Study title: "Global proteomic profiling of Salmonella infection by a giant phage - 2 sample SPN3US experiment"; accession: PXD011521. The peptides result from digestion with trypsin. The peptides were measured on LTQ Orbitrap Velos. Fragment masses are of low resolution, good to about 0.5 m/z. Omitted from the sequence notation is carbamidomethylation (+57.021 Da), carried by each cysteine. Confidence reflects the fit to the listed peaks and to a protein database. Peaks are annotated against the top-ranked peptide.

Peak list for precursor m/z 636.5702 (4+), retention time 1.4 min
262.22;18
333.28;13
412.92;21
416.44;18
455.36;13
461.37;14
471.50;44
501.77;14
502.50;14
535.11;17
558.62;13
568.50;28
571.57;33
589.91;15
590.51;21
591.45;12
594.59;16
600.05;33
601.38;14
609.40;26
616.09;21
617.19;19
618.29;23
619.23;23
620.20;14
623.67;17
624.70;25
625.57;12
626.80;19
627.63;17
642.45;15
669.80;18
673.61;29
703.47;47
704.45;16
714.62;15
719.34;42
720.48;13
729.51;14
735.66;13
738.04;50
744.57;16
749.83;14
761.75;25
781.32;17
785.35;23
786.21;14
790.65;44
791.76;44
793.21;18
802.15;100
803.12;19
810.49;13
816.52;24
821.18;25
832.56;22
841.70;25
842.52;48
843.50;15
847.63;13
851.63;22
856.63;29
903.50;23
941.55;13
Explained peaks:
262.22: y2 +SR
333.28: y3 +A
461.37: y4 +Q
590.51: y5 +E
719.34: y6 +E
832.56: y7 +L
903.50: y8 +A
594.59: y12 2+
673.61: y14 2+ +SA
738.04: y15 2+ +E
802.15: y16 2+ +Q
851.63: y17 2+ +V
642.45: b6
729.51: b7 +S
842.52: b8 +L
941.55: b9 +V
471.50: b9 2+
600.05: b11 2+ +QE
714.62: b14 2+ +SAA
821.18: b17 2+ +AAA
856.63: b18 2+ +A
720.48: y6 13C
843.50: b8 13C
Sequences that fit:
  VTQQNASLVQESAAAAAALEEQASR - very likely, 90%
  VTQQNASLVEQSAAAAAALEEQASR - long shot, 5%
Different peptides fit this precursor.
Mods: none
Mass error: -4.2 ppm
Intensity explained: 43%
Observed mass: 2542.252 Da
Order not fixed by the main ion series: V1-A6, S12-A13, S24-R25